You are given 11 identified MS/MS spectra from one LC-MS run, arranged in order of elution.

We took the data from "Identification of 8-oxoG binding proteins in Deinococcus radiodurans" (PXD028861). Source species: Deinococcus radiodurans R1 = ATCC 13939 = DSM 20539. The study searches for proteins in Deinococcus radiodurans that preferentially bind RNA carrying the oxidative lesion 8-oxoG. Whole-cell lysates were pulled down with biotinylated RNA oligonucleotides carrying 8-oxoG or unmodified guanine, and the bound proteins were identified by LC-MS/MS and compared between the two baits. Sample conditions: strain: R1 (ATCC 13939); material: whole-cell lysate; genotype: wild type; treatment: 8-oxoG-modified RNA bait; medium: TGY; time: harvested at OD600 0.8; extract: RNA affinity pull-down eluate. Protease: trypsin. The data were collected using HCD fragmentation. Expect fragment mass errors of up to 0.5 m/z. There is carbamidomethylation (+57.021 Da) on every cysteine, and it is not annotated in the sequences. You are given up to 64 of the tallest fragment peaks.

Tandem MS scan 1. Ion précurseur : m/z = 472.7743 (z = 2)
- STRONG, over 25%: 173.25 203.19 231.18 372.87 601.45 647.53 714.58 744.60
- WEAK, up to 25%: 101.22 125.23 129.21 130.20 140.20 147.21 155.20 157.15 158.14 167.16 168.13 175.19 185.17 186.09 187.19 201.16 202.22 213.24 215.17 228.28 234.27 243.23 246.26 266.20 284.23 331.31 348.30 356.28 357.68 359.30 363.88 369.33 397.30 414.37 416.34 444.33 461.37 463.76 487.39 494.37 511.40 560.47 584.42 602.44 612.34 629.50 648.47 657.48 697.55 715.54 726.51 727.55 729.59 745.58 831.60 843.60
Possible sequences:
- LSPSVINSK (99%)
Interpreted peaks: y7^2+ at 372.87; y6 at 647.53; y7 at 744.60; y4^2+ at 231.18; a2 at 173.25; y5 at 560.47; y4 at 461.37; b2 at 201.16; y3 at 348.30; y2 at 234.27; y1-H2O at 129.21; y7 isotope at 745.58; y8 at 831.60; y6 isotope at 648.47; y1 at 147.21; y3-NH3 at 331.31; y6-H2O at 629.50; y4-NH3 at 444.33; y7-NH3 at 727.55; y7-H2O at 726.51

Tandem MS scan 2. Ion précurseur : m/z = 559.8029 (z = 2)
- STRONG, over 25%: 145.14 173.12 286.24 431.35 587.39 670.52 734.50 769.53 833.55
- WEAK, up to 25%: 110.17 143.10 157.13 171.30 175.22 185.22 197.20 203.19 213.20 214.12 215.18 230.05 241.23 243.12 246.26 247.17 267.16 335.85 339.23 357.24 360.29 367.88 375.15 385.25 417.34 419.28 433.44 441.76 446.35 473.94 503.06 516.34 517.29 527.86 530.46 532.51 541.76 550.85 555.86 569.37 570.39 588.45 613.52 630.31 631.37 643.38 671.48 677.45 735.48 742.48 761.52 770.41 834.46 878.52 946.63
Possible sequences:
- TALVM[Oxidation]GVANAR (99%)
Interpreted peaks: y6 at 587.39; y7 at 734.50; b3 at 286.24; b2 at 173.12; b7-H2O at 670.52; y8 at 833.55; y4 at 431.35; a2 at 145.14; a4 at 357.24; y7^2+ at 367.88; b4 at 385.25; y7 isotope at 735.48; y1 at 175.22; y5 at 530.46; y6 isotope at 588.45; y3 at 360.29; y9^2+ at 473.94; precursor-H2O^2+ at 550.85; y9 at 946.63; y8^2+ at 417.34; y2 at 246.26; b7-H2O isotope at 671.48; y8 isotope at 834.46; y6-H2O at 569.37; b8-NH3 at 742.48; b5 at 532.51; y1-H2O at 157.13

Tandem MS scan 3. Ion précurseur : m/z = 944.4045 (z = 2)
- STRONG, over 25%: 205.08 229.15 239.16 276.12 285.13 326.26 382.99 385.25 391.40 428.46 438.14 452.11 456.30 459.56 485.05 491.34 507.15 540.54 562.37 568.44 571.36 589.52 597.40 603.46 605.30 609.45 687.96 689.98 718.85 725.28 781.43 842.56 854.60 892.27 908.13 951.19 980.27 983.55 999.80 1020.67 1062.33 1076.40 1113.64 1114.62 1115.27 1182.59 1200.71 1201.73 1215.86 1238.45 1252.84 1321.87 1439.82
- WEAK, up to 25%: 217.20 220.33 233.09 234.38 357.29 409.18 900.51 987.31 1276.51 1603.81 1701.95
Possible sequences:
- VSVESDASDGGCGVYETR (90%)
Interpreted peaks: y11 at 1200.71; y4 at 568.44; y10 at 1113.64; y2 at 276.12; y16 at 1701.95

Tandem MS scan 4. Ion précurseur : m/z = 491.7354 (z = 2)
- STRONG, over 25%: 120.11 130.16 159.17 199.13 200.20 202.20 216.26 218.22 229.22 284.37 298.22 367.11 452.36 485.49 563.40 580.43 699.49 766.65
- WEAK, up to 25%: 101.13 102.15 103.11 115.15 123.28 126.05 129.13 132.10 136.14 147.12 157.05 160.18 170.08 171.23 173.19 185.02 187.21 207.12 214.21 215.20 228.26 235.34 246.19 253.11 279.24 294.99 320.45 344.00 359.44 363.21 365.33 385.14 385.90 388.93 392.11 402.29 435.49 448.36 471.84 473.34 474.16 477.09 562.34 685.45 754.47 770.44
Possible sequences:
- ESWQSFAK (99%)
Interpreted peaks: imm W at 159.17; y4 at 452.36; y5 at 580.43; imm F at 120.11; y6 at 766.65; b2-H2O at 199.13; y2 at 218.22; y1-H2O at 129.13; a1 at 102.15; b3-H2O at 385.14; y3 at 365.33; y1 at 147.12

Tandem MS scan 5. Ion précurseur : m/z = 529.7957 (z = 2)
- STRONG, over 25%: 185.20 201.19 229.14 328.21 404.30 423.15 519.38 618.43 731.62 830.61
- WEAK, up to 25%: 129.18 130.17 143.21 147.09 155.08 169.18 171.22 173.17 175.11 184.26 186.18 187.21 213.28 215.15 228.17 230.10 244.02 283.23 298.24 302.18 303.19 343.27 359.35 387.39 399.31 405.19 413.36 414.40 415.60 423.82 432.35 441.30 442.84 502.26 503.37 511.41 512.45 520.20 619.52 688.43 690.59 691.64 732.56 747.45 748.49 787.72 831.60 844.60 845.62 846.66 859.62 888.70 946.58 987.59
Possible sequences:
- DLVIVDTAGR (99%)
Interpreted peaks: y7 at 731.62; y6 at 618.43; b2 at 229.14; a2 at 201.19; y5 at 519.38; b3 at 328.21; y8 at 830.61; y4 at 404.30; y7 isotope at 732.56; y6 isotope at 619.52; y2-NH3 at 215.15; y5 isotope at 520.20; y5-NH3 at 502.26; y8 isotope at 831.60; b4 at 441.30; y3 at 303.19; y1 at 175.11; y4-NH3 at 387.39; y4 isotope at 405.19; a4 at 413.36; a5 at 512.45

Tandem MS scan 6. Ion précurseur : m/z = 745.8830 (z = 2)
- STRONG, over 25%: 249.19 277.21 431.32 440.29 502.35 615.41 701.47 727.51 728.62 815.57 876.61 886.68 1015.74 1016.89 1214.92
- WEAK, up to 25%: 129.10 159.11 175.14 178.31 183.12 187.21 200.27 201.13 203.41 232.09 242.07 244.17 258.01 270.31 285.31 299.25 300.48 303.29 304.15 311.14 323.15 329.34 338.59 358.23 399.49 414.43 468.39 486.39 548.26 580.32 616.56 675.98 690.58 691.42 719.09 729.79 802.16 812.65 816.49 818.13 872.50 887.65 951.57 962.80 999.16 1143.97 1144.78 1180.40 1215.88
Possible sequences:
- FEAQEASIIAQAGR (99%)
Interpreted peaks: y10 at 1015.74; y9 at 886.68; b2 at 277.21; y5 at 502.35; y6 at 615.41; y8 at 815.57; y7 at 728.62; a2 at 249.19; y12 at 1214.92; y10 isotope at 1016.89; y4 at 431.32; b8 at 876.61; y7 isotope at 729.79; y3 at 303.29; y11 at 1143.97; y9 isotope at 887.65; y11 isotope at 1144.78; y2 at 232.09; y12 isotope at 1215.88; y8 isotope at 816.49; y6 isotope at 616.56; y1 at 175.14; y3-H2O at 285.31; y4-NH3 at 414.43

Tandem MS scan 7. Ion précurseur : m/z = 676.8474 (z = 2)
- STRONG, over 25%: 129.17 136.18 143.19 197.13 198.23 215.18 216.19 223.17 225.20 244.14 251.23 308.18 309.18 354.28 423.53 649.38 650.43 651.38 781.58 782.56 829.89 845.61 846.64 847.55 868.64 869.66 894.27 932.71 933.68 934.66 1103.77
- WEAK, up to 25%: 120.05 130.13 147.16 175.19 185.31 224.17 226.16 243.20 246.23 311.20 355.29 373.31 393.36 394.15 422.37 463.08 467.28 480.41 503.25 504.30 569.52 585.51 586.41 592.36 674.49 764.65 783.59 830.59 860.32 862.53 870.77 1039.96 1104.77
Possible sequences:
- SYGISPDIVM[Oxidation]VR (90%)
Interpreted peaks: a2 at 223.17; b3 at 308.18; y8 at 932.71; b2 at 251.23; y7 at 845.61; y7^2+ at 423.53; imm Y at 136.18; a4 at 393.36; y1 at 175.19; a5 at 480.41

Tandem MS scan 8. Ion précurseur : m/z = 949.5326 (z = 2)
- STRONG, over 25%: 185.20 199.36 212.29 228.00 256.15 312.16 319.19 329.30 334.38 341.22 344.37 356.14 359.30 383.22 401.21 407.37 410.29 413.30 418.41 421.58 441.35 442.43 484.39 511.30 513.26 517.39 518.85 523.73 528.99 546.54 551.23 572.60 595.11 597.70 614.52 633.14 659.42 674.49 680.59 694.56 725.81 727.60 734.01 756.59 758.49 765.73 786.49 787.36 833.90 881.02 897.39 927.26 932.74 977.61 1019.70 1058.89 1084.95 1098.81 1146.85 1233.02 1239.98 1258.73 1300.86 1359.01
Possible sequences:
- VVLEVTAQQDGVLQSIAK (99%)
Interpreted peaks: y4 at 418.41; b4 at 441.35; b7-H2O at 694.56; y13 at 1359.01; b2 at 199.36; y5 at 546.54; y7 at 758.49; y10 at 1058.89; b12 at 1239.98; y6 at 659.42

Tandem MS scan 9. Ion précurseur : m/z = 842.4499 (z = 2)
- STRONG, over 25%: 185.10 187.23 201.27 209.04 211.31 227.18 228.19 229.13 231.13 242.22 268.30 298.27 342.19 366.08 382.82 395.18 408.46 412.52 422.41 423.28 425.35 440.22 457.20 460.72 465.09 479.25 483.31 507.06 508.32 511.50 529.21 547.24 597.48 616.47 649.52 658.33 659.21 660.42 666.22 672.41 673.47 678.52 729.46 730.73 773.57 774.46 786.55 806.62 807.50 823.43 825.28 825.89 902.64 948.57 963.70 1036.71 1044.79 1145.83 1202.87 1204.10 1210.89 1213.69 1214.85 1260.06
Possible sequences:
- LASPLGTAAELLGGEER (99%)
Interpreted peaks: y10 at 1044.79; y6 at 660.42; b2 at 185.10; y5 at 547.24; y12 at 1202.87; y8 at 902.64; y11 at 1145.83; y7 at 773.57

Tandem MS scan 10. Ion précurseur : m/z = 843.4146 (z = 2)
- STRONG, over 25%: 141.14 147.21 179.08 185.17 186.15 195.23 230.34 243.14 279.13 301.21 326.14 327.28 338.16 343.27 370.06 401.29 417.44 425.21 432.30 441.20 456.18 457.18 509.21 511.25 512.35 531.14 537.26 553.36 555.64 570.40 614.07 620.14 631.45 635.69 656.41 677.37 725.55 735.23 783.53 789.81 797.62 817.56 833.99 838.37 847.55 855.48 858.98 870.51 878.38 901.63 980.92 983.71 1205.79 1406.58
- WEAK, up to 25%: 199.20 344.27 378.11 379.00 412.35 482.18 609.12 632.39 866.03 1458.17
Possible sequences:
- FMTEFEGVITNLER (90%)
Interpreted peaks: y8 at 901.63; b4 at 509.21; b5 at 656.41; y4 at 531.14; y3 at 417.44; b2 at 279.13

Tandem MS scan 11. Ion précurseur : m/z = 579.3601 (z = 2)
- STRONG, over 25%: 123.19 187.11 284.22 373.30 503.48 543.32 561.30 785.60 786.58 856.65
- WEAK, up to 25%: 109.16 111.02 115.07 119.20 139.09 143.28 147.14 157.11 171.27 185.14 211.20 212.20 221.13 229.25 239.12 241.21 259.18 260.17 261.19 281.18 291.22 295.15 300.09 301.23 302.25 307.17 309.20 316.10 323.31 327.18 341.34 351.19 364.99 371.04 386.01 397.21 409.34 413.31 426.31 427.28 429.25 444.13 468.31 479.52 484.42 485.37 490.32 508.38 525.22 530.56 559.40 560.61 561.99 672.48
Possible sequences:
- STIAILDALLK (99%)
Interpreted peaks: y7 at 785.60; b4 or y3 at 373.30; b3-H2O at 284.22; y8 at 856.65; y6 at 672.48; y2 at 260.17; y5 at 559.40; b3 at 302.25; b5-H2O at 468.31; y1 at 147.14